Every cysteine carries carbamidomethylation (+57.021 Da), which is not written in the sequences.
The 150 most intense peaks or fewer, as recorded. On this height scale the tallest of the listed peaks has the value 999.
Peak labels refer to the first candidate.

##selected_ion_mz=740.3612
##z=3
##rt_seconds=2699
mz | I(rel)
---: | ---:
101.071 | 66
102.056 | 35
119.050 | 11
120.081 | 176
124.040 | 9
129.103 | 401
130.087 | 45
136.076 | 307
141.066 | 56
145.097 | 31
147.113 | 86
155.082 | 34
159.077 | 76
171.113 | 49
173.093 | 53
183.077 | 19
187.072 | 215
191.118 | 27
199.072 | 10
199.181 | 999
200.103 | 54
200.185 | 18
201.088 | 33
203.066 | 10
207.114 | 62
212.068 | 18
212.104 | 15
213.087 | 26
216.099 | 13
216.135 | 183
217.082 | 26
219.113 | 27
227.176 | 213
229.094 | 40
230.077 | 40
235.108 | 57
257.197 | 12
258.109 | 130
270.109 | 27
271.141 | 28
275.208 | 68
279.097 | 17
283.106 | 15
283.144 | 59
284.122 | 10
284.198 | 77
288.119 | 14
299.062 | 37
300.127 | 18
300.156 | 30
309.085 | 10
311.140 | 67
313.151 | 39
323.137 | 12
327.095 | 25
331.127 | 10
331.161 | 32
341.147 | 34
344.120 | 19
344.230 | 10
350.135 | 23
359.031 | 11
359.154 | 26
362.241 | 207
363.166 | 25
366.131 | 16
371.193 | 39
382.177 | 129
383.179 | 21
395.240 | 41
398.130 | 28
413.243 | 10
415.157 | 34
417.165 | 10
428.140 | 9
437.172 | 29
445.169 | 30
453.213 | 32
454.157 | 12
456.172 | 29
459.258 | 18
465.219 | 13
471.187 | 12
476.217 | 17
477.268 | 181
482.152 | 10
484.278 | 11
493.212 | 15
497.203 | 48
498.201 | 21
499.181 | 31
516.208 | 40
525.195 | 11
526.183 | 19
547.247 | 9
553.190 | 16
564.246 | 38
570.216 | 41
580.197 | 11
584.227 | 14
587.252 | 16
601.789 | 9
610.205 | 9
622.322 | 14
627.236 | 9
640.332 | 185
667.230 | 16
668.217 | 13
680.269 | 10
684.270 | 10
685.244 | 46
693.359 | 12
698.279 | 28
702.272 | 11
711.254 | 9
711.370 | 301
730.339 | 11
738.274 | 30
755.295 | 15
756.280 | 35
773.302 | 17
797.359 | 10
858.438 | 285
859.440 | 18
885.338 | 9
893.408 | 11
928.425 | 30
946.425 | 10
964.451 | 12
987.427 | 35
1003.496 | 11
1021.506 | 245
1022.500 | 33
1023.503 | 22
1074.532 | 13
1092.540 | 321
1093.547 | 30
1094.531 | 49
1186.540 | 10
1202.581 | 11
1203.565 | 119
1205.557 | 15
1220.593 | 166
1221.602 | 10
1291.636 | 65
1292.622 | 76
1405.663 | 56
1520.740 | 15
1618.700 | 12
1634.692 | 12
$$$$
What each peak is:
y1+: 147.11
y2+: 275.21
y3+: 362.24
y4+: 477.27
y5+: 640.33
y6+: 711.37
y7+: 858.44
y8+: 1021.51
y9+: 1092.54
y10+: 1220.59
y11+: 1291.64
b2+: 227.18
b3+: 284.20
b4+: 413.24
b5+: 484.28
y1-H2O+: 129.10
y1-NH3+: 130.09
y2-H2O+: 257.20
y3-H2O+: 344.23
y4-H2O+: 459.26
y5-H2O+: 622.32
y6-H2O+: 693.36
y8-H2O+: 1003.50
y9-H2O+: 1074.53
y10-H2O+: 1202.58
y10-NH3+: 1203.57
a2+: 199.18
internal AT-CO: 145.10
internal AT-H2O: 155.08
internal GE-CO: 159.08
internal IG: 171.11
internal AT: 173.09
internal EA-H2O: 183.08
internal GE: 187.07
internal FA-CO: 191.12
internal TD-H2O: 199.07
internal AQ: 200.10
internal EA: 201.09
internal DS: 203.07
internal AY-CO: 207.11
internal SK: 216.14
internal TD: 217.08
internal FA: 219.11
internal NN: 229.09
internal DN: 230.08
internal AY: 235.11
internal GEA: 258.11
internal ATD-H2O: 270.11
internal AQA: 271.14
internal YD: 279.10
internal YF-CO: 283.14
internal ATD: 288.12
internal IGE: 300.16
internal YF: 311.14
internal DSK-H2O: 313.15
internal TDN: 331.13
internal DSK: 331.16
internal DNN: 344.12
internal AYD: 350.14
internal GEAT: 359.15
internal QAY: 363.17
internal YDS: 366.13
internal IGEA: 371.19
internal AYF: 382.18
internal DNNA: 415.16
internal EATD: 417.17
internal TDNN: 445.17
internal AYFA: 453.21
internal FAYD: 497.20
imm(Q): 101.07
imm(E): 102.06
imm(F): 120.08
imm(Y): 136.08
a2+ isotope: 200.19
internal AYF isotope: 383.18
y7+ isotope: 859.44
y9+ isotope: 1093.55
y10+ isotope: 1221.60
Putative peptide: IIGEATDNNAQAYFAYDSKK, 99%
Modified residues: none | Chemical formula: C98H147N25O34 | Theoretical neutral mass: 2218.0542 Da | Error: +3.4 ppm | Explained intensity: 82% | Bond coverage: 15 of 19 | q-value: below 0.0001

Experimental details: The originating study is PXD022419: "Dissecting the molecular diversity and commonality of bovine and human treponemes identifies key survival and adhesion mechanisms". Proteins were subjected to digestion with trypsin. Instrument of acquisition: Q Exactive.